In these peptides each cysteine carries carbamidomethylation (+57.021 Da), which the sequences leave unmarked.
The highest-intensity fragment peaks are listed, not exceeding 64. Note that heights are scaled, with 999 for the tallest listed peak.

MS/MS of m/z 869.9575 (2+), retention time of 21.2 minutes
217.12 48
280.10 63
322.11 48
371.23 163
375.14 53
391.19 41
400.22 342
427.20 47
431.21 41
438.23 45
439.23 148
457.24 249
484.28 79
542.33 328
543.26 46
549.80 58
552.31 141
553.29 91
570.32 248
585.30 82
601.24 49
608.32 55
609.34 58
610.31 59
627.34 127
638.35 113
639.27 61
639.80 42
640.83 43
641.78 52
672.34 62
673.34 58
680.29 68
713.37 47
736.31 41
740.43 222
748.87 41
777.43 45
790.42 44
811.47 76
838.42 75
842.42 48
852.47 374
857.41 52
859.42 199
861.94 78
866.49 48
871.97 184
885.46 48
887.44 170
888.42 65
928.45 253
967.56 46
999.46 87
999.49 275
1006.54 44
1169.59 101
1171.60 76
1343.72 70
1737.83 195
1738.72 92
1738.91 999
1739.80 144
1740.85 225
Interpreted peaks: 438.23 is y4, 585.30 is y5, 857.41 is y8, 928.45 is y9, 999.49 is y10, 1169.59 is y12, 457.24 is b5, 570.32 is b6, 627.34 is b7, 740.43 is b8, 811.47 is b9, 439.23 is b5-H2O, 552.31 is b6-H2O, 609.34 is b7-H2O, 610.31 is b7-NH3, 542.33 is a6, 1738.91 is parent, 371.23 is internal-GSLI
Top candidate: AQGSLIGIAAGQSFGSFK, probability 0.99
Modified residues: none | Mass error: -2.6 ppm | Source protein: Outer membrane autotransporter barrel domain protein (Amuc_0687, B2UPY9) | Protein positions: 810-827 | Measured neutral mass: 1737.900 Da | Peptide ends: one end was not made by the enzyme | Order not shown by the fragments: A1-L5, G11-S13, G15-K18

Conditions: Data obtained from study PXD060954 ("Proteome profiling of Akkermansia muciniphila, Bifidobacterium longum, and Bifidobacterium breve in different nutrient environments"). The sample is from Akkermansia muciniphila ATCC BAA-835. Recorded for this sample: strain: ATCC BAA-835; treatment: monoculture; medium: BHI base medium; material: cell pellet; time: 24 h. Protease: trypsin. Instrument | timsTOF Pro.